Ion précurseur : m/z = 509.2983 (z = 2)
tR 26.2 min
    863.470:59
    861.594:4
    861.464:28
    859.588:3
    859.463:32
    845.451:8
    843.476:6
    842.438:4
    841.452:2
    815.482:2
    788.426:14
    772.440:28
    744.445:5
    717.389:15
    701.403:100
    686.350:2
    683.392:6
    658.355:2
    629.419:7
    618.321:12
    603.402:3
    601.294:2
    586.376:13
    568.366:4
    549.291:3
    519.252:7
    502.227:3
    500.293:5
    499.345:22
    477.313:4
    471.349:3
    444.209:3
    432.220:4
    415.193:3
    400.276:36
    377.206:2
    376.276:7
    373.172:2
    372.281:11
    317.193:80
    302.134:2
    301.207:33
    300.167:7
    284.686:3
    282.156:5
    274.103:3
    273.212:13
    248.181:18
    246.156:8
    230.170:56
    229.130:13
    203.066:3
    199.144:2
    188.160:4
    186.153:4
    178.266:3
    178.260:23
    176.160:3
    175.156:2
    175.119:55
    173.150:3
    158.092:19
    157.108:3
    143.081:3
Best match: (tmt)-AVVSDAAR - 0.99
Molecular formula: C40[13C]4H77N12[15N]O14
Calculated monoisotopic mass: 1016.5817 Da
Error: +0.3 ppm
Matched intensity: 70%
Bond coverage: 7 of 7
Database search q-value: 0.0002
Organism: Cricetulus griseus
Measured neutral mass: 1016.582 Da
Residues whose order the peaks leave open: none
Assigned peaks: 143.08 = int AA, 157.11 = y1-H2O, 158.09 = y1-NH3, 175.12 = y1, 199.14 = int VV, 203.07 = int SD, 229.13 = y2-NH3, 230.17 = cleaved tag, 246.16 = y2, 273.21 = a1, 274.10 = int SDA, 300.17 = y3-NH3, 301.21 = b1, 302.13 = int VSD, 317.19 = y3, 372.28 = a2, 373.17 = int VSDA, 400.28 = b2, 415.19 = y4-NH3, 432.22 = y4, 471.35 = a3, 499.35 = b3, 500.29 = precursor-H2O²⁺, 502.23 = y5-NH3, 519.25 = y5, 568.37 = b4-H2O, 586.38 = b4, 601.29 = y6-NH3, 618.32 = y6, 683.39 = b5-H2O, 701.40 = b5, 717.39 = y7, 744.45 = a6, 772.44 = b6, 815.48 = a7, 843.48 = b7

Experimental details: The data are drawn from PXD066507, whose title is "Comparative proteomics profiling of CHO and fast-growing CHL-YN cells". Species: Cricetulus griseus. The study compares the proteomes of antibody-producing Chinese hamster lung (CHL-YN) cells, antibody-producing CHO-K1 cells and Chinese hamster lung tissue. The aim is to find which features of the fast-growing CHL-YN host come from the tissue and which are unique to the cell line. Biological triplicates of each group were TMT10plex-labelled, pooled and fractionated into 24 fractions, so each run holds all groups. Conditions of this sample: tmt channels: CHO-K1-IgG cells, CHL-YN-IgG cells, lung tissue (triplicates); fraction: 12. Proteins were proteolysed with trypsin. Spectra from Orbitrap Fusion Lumos, fragmentation method HCD.